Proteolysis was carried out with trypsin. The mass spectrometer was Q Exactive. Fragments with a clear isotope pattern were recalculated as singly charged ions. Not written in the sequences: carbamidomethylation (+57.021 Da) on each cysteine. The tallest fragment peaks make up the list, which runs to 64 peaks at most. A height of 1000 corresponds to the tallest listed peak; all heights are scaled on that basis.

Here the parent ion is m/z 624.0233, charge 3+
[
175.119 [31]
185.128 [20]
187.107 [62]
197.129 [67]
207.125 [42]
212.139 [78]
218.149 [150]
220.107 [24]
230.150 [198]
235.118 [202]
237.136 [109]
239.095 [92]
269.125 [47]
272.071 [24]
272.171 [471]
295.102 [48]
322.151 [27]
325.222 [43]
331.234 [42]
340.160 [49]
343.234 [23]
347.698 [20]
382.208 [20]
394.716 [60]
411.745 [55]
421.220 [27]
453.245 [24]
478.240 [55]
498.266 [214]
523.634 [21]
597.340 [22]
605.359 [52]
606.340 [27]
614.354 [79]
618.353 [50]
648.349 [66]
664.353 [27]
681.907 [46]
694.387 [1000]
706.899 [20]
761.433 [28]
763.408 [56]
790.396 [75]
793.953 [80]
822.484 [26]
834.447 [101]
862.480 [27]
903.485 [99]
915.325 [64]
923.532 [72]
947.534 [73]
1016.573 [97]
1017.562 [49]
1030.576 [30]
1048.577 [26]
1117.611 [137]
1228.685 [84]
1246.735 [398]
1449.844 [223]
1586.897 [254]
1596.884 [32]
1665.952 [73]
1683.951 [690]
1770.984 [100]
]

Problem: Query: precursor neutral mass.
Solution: 1869.048 Da. Working: subtract the proton mass 1.00728 from the m/z, then multiply by 3.

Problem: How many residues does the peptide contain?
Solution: The peptide is 18 residues long.

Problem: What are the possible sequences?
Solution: VSPHSGVVALTKPVPEPR (99%)

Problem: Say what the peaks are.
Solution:
y1+: 175.119
y2+: 272.171
y4+: 498.266
y5+: 597.340
y6+: 694.387
y6++: 347.698
y7+: 822.484
y7++: 411.745
y8+: 923.532
y13++: 681.907
y14+: 1449.844
y15+: 1586.897
y15++: 793.953
y16+: 1683.951
y17+: 1770.984
b2+: 187.107
b4+: 421.220
b8+: 763.408
b8++: 382.208
b9+: 834.447
b10+: 947.534
b11+: 1048.577
y16-H2O+: 1665.952
b11-H2O+: 1030.576
p-NH3+++: 618.353
AL internal: 185.128
PV internal: 197.129
PH-CO internal: 207.125
TK-H2O internal: 212.139
TK internal: 230.150
PH internal: 235.118
SPH internal: 322.151
KPV internal: 325.222
LTK internal: 343.234
PHSGV internal: 478.240

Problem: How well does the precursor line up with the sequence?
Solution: That is an error of +0.4 ppm, since the calculated m/z is 624.0230.